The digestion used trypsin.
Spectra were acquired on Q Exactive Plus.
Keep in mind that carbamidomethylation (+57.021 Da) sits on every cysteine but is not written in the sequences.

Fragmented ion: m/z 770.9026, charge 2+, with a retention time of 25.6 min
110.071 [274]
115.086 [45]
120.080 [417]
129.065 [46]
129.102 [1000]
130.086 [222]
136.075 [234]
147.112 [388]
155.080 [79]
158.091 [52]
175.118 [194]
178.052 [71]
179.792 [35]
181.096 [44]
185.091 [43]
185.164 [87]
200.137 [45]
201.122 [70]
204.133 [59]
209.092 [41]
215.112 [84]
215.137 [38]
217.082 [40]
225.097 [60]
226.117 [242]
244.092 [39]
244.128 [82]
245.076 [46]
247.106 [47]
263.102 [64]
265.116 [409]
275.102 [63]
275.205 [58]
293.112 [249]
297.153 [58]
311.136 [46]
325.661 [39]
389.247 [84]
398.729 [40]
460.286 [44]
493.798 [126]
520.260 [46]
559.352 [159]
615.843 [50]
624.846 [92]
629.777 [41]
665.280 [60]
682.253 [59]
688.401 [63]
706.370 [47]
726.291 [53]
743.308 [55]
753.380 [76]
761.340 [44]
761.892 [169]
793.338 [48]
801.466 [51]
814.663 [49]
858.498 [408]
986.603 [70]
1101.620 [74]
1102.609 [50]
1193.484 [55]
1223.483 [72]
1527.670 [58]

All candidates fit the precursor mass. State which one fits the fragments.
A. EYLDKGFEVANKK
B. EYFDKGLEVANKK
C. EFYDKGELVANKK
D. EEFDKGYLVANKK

The peptide is EYFDKGLEVANKK (B). The b and y ions that match come to 9 for A, 13 for B, 10 for C and 6 for D.

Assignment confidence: 99%
Peak annotations: y1 = 147.112, y2 = 275.205, y3 = 389.247, y4 = 460.286, y5 = 559.352, y6 = 688.401, y7 = 801.466, y8 = 858.498, y9 = 986.603, y9++ = 493.798, y10 = 1101.620, y11++ = 624.846, y12++ = 706.370, b2 = 293.112, y1-H2O = 129.102, y1-NH3 = 130.086, y11-H2O++ = 615.843, b2-H2O = 275.102, b5-H2O = 665.280, a2 = 265.116, prec-H2O++ = 761.892, internal-DK = 244.128, internal-FD = 263.102, internal-YF = 311.136, imm. F = 120.080, imm. Y = 136.075